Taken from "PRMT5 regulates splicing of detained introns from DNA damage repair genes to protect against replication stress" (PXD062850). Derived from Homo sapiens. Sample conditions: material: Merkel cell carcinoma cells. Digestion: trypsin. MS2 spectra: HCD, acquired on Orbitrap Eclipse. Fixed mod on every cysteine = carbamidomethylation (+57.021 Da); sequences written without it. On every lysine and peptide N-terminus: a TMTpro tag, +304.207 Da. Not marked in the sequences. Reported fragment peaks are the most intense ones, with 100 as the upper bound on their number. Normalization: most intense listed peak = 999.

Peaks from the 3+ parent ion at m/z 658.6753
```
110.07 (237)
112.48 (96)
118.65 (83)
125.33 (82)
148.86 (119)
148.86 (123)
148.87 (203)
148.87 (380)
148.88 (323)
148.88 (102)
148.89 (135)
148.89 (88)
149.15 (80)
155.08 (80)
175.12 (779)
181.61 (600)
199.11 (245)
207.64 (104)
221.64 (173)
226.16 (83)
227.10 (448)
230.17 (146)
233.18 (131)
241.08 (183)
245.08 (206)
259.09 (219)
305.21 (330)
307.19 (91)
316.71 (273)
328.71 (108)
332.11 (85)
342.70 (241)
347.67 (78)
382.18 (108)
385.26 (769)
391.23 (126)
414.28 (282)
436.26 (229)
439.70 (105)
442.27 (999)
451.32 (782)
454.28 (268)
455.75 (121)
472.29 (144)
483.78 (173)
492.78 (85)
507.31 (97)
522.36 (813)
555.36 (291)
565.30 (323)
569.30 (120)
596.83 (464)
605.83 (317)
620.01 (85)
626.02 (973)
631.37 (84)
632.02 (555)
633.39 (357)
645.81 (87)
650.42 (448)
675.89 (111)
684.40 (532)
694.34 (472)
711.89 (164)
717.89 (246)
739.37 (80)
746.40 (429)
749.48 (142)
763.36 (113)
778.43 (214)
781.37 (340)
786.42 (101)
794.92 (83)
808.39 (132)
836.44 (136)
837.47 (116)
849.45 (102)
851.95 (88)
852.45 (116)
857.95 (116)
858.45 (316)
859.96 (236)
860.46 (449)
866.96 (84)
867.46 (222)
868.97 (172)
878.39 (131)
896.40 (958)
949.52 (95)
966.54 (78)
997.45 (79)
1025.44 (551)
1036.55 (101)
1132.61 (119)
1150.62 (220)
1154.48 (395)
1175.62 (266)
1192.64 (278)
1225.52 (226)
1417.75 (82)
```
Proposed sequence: MEESDEEAVQAK
Confidence: good, 90%
Molecular formula: C70[13C]14H138N16[15N]4O31S; Precursor mass error: +6.7 ppm; Intensity explained: 29%; Cleavages seen: 11 of 11; Protein: Lysine-specific demethylase 2A (KDM2A, Q9Y2K7); Residues: 689-700; Organism: Homo sapiens; Precursor neutral mass: 1973.004 Da; Order not fixed by the main ion series: none
Explained peaks: y1^2+ 226.16, intact tag 305.21, internal ESD 332.11, b1 436.26, y1 451.32, y2 522.36, b2 565.30, y3-NH3 633.39, y3 650.42, b3 694.34, y4 749.48, b4-H2O 763.36, b4 781.37, b5-H2O 878.39, b5 896.40, a6 997.45, b6 1025.44, b7 1154.48, y8-H2O 1175.62, b8 1225.52